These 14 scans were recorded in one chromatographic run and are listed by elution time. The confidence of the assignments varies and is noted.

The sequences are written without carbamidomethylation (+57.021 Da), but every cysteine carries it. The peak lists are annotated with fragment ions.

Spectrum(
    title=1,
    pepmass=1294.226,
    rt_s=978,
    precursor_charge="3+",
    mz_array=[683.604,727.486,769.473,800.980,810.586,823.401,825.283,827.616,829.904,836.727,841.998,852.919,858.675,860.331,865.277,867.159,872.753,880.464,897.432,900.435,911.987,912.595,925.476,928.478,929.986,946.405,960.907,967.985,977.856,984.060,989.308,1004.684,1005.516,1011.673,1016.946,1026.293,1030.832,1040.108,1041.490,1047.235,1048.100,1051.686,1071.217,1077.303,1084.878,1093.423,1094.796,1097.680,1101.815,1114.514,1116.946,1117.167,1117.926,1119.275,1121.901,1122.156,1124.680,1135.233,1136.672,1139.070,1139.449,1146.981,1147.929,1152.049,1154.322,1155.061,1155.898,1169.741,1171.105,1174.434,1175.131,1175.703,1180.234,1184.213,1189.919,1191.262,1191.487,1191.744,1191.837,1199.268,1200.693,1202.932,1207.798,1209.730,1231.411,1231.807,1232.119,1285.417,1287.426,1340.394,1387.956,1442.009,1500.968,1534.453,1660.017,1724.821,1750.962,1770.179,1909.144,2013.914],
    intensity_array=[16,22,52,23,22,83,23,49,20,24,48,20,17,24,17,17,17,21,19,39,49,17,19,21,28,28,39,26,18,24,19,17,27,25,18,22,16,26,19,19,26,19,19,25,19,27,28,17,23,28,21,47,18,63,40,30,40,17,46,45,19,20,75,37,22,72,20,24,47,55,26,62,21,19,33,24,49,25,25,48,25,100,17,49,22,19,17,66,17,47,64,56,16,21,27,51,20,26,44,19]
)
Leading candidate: unassigned

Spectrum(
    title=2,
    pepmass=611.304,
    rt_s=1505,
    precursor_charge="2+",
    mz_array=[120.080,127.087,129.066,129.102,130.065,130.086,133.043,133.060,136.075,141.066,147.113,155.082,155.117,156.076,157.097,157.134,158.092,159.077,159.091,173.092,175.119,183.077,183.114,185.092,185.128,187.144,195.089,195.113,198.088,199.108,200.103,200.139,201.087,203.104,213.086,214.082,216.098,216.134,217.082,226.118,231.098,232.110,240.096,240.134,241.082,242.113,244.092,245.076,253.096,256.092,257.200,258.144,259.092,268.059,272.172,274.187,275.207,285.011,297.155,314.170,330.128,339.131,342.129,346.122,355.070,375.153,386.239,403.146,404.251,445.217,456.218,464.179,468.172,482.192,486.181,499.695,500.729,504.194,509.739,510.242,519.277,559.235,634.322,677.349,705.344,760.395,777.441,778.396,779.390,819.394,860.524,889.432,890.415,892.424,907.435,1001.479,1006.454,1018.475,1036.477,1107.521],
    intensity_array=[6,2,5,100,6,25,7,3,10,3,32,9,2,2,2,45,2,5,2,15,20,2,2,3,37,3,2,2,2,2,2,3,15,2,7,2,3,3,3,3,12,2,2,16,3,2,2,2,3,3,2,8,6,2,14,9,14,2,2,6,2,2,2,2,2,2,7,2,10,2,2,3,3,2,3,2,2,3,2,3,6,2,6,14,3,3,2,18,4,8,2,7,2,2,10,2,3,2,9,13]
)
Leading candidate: no peptide assigned

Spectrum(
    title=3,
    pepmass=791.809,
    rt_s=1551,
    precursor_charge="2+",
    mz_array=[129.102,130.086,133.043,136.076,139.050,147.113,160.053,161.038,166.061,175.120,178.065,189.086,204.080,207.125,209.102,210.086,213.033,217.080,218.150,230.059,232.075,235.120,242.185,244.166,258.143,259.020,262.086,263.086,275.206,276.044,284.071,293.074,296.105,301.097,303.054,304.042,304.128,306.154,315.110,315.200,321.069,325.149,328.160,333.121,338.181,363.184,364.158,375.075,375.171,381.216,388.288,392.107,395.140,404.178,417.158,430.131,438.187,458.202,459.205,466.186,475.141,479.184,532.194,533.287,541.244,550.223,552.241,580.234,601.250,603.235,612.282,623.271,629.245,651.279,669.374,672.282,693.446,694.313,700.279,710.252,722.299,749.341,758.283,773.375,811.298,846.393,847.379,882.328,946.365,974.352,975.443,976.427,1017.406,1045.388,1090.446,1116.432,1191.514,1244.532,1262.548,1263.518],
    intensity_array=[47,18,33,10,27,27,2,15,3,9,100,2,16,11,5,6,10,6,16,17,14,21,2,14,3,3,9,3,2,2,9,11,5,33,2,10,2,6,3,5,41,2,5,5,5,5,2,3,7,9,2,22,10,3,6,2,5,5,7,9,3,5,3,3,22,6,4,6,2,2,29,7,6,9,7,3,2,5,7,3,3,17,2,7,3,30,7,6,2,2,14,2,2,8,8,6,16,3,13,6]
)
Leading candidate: unknown

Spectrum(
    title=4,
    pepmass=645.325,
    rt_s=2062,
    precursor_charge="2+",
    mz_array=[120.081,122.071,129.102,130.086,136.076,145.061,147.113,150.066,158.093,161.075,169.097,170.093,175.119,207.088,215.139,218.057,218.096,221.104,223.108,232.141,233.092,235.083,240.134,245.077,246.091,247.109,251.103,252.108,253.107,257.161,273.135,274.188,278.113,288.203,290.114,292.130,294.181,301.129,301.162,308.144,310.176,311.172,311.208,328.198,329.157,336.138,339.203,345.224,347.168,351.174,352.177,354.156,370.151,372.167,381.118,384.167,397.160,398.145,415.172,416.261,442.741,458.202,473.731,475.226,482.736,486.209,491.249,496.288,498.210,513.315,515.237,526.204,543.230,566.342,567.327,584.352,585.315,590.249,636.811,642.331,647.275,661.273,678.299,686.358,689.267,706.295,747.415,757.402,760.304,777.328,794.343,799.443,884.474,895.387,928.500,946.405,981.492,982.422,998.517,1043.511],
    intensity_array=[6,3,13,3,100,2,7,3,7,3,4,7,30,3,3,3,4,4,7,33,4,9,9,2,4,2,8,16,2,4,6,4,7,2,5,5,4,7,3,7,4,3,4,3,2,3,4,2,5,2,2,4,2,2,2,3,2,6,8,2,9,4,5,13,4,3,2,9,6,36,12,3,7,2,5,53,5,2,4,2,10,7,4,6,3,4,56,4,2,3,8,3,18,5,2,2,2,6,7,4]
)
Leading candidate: no peptide assigned

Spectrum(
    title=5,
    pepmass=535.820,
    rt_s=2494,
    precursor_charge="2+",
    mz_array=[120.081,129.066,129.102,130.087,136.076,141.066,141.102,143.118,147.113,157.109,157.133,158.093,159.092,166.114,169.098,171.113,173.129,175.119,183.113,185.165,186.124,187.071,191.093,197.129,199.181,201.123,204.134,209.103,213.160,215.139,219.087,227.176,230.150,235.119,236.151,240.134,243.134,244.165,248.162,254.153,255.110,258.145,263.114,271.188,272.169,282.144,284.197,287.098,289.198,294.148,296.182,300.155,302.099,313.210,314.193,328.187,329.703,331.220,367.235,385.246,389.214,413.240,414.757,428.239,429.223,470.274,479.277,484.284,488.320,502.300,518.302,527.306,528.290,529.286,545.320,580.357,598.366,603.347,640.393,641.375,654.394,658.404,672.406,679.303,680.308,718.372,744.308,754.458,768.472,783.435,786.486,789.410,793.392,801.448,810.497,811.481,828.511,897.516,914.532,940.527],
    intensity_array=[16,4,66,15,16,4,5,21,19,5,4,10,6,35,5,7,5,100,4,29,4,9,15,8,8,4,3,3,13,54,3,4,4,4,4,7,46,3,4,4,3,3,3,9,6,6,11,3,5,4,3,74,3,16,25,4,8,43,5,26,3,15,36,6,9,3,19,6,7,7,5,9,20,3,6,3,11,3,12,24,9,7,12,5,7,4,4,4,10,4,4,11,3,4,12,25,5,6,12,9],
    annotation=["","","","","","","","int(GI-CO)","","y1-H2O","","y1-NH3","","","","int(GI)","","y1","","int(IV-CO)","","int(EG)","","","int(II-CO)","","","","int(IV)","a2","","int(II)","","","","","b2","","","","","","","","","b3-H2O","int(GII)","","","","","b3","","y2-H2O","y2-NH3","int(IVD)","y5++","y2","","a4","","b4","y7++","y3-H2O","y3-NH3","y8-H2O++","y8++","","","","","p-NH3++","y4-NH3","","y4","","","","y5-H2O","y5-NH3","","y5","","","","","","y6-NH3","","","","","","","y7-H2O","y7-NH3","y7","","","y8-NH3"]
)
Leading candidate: LEGIIVDRR, very likely, 95%
Calculated monoisotopic mass: 1069.6244 Da
Explained intensity: 61%
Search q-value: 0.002
Protein's organism: Treponema denticola

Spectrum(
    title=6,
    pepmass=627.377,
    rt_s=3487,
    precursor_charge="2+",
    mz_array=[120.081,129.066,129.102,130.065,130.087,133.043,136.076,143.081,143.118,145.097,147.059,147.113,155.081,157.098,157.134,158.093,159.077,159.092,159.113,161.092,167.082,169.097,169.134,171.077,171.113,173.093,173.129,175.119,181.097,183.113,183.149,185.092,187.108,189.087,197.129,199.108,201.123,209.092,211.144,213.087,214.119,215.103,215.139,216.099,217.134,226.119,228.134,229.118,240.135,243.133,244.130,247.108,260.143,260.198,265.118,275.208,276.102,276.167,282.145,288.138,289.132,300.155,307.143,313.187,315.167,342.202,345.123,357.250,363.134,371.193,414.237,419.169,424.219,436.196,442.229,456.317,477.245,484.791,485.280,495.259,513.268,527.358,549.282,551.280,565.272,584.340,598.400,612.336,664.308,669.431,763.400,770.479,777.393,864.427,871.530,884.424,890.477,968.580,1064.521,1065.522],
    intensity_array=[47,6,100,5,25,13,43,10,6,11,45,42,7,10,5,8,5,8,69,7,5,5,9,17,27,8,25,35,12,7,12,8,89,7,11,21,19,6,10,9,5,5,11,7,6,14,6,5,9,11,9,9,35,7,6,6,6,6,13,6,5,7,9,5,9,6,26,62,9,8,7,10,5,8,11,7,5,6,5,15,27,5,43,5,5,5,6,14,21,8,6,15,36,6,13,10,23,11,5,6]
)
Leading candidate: unknown

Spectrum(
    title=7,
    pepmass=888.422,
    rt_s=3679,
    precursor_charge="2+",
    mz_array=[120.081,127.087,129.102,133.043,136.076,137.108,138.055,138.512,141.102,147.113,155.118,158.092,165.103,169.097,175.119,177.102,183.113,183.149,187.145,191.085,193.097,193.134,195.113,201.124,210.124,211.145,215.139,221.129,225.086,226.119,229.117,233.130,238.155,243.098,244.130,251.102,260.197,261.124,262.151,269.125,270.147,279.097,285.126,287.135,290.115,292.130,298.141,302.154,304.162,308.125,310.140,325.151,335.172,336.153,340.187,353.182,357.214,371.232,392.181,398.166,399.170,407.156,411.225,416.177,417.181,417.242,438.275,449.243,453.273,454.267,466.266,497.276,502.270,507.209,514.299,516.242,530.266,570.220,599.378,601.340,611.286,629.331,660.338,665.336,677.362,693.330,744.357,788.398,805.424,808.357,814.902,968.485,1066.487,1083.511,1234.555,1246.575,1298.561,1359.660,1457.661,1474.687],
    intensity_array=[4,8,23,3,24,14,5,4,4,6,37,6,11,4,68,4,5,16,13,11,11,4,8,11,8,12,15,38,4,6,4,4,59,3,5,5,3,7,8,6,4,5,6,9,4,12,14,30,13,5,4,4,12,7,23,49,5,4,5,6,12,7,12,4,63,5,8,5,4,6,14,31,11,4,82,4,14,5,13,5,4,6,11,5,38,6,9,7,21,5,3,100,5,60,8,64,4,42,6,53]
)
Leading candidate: unknown

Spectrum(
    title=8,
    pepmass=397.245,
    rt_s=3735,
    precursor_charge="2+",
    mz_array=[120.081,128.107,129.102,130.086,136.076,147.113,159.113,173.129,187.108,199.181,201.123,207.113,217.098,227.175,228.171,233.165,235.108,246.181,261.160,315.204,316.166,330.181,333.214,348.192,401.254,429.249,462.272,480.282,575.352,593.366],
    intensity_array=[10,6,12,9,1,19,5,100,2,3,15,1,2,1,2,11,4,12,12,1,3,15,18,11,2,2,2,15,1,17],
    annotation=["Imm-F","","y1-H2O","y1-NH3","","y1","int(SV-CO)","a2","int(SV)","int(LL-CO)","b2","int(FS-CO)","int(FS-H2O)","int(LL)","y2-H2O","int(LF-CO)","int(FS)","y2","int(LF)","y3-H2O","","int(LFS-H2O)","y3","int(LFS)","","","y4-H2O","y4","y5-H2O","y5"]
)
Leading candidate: SLLFSVK, very likely, 90%
Calculated monoisotopic mass: 792.4745 Da
Explained intensity: 96%
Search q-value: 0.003
Protein's organism: Treponema denticola

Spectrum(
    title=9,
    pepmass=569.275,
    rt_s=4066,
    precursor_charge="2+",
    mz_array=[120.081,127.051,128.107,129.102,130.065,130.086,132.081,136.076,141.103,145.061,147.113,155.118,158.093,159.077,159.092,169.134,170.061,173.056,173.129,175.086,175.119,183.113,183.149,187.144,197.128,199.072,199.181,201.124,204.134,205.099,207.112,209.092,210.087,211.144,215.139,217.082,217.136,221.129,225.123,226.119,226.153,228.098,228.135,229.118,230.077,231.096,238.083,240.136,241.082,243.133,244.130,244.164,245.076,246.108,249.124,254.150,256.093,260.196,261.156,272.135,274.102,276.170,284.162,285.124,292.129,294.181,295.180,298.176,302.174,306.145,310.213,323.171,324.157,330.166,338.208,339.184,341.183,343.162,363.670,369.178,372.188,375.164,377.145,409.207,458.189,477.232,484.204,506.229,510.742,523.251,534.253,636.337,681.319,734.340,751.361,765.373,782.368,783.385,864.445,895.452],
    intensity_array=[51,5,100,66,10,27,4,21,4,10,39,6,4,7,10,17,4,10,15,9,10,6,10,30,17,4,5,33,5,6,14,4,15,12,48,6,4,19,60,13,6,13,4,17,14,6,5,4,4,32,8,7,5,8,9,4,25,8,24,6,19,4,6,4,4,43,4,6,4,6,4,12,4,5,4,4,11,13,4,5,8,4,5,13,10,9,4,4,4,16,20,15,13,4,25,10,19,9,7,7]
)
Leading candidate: none found

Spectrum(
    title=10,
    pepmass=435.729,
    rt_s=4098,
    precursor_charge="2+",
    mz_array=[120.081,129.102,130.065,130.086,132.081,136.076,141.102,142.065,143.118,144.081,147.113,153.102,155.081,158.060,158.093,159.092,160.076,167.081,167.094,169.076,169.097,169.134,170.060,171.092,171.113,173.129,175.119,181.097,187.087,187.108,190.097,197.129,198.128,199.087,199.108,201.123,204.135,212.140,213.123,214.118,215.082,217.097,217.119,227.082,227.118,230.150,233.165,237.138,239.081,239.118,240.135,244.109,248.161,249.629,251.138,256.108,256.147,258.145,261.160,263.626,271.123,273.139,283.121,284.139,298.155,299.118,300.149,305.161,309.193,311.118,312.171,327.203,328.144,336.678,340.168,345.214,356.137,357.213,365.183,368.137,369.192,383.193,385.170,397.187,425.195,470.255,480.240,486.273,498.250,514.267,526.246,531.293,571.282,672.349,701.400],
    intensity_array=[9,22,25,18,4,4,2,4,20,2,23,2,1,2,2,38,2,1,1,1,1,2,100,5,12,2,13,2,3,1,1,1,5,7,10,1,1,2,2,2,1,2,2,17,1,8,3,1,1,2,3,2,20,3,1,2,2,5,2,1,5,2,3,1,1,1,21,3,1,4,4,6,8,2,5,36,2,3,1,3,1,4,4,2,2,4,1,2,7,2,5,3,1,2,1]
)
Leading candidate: unidentified

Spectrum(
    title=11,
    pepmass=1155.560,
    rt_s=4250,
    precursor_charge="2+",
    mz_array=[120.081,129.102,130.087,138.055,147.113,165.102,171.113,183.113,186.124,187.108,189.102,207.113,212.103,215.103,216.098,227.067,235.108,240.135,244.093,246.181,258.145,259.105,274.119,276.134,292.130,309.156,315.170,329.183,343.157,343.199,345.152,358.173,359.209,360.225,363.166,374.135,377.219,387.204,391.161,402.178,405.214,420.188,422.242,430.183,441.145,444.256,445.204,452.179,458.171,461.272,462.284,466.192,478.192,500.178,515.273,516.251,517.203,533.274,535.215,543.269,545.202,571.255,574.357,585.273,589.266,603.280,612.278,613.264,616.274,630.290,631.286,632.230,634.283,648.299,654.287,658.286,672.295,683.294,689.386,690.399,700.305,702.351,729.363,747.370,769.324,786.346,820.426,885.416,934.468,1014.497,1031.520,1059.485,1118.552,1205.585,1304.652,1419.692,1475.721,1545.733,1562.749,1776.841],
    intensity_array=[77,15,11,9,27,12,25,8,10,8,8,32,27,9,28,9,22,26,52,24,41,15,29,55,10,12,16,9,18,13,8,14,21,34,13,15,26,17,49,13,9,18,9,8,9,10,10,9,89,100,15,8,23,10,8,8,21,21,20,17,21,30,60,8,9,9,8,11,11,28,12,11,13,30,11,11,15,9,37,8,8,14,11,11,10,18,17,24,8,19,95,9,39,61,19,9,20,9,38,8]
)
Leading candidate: not identified

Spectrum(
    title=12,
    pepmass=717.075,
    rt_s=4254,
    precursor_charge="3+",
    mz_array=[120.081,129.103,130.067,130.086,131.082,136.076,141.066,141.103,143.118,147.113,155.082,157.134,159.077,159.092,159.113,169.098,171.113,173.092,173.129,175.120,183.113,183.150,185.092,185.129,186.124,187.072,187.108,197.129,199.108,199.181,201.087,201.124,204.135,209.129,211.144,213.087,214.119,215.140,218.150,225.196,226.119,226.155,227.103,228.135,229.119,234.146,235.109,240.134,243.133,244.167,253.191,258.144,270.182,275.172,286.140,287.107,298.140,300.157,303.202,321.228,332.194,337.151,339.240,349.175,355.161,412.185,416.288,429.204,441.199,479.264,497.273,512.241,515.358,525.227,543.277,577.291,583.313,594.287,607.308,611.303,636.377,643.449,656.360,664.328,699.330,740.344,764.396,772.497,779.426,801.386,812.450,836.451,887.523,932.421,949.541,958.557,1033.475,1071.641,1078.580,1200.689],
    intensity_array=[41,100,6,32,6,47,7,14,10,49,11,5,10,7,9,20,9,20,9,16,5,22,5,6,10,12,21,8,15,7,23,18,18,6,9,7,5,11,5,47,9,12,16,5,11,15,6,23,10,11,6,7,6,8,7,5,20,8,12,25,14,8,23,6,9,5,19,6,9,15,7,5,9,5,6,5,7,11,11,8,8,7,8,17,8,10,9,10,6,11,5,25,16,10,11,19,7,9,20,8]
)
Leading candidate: no reliable match

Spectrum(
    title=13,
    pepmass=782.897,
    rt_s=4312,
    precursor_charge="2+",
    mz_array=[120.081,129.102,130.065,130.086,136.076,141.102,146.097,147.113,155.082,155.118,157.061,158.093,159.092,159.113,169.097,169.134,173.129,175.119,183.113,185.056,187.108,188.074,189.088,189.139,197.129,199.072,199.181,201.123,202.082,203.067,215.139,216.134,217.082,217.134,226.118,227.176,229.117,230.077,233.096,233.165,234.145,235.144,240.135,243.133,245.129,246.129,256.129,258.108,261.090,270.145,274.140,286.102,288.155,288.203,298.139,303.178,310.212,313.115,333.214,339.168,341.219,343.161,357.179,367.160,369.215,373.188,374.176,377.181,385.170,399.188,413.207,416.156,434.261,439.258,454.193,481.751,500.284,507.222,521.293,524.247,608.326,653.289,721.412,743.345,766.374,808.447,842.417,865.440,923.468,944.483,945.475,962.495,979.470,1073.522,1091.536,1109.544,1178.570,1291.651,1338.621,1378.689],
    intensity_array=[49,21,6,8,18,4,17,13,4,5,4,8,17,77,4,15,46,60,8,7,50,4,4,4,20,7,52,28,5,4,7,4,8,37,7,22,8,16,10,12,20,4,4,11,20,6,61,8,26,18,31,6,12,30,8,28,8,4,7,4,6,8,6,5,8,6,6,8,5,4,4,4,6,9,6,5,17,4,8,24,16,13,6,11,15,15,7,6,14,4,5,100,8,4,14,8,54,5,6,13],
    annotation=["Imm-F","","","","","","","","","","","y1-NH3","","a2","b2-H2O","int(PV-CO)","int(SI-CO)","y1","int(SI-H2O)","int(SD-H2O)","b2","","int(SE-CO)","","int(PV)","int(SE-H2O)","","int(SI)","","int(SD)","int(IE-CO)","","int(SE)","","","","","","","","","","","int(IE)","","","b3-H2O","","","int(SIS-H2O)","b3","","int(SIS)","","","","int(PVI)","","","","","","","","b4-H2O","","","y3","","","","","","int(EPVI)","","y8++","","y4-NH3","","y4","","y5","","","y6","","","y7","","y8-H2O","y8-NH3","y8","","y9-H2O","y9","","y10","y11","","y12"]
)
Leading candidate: SVSISEPVIEFSDR, near certain, 99%
Calculated monoisotopic mass: 1563.7781 Da
Explained intensity: 56%
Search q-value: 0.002
Protein's organism: Treponema denticola

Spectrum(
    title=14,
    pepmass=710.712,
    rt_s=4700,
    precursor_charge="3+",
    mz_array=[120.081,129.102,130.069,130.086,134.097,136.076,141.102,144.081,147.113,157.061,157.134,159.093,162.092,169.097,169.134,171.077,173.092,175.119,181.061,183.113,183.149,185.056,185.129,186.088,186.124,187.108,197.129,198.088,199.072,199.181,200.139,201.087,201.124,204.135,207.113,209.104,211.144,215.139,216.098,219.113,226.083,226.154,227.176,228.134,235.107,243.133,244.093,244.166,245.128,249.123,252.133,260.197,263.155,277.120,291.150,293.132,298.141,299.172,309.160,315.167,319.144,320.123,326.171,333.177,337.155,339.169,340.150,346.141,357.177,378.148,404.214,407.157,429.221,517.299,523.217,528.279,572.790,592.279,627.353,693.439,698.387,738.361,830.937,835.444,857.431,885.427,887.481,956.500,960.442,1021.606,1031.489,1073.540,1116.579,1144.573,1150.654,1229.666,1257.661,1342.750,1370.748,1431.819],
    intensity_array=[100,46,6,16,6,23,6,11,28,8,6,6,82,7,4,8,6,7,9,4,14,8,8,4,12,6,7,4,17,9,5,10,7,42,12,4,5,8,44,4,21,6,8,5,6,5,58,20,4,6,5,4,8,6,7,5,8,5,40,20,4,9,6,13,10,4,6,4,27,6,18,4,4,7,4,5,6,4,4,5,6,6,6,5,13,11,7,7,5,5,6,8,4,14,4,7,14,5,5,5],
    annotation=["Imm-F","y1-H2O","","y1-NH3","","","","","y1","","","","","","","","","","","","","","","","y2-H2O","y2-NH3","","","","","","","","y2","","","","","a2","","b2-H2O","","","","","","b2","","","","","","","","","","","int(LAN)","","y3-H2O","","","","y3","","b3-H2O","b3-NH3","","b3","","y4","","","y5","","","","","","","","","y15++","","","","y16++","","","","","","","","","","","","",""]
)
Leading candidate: NEILANLNDRFEALLAEGK, very likely, 90%
Calculated monoisotopic mass: 2129.1117 Da
Explained intensity: 42%
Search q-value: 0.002
Protein's organism: Treponema denticola

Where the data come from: The sample was prepared from Treponema denticola ATCC 35405. Label-free proteomics of Treponema denticola outer membrane vesicles and cellular fractions to localise outer membrane proteins and lipoproteins. Whole cell samples are compared with other fractions across replicates. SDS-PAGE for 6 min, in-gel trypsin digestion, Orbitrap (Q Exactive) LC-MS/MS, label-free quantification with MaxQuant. The sample: strain: ATCC 35405. Digestion: trypsin. Spectra were acquired by HCD fragmentation; the instrument was Q Exactive.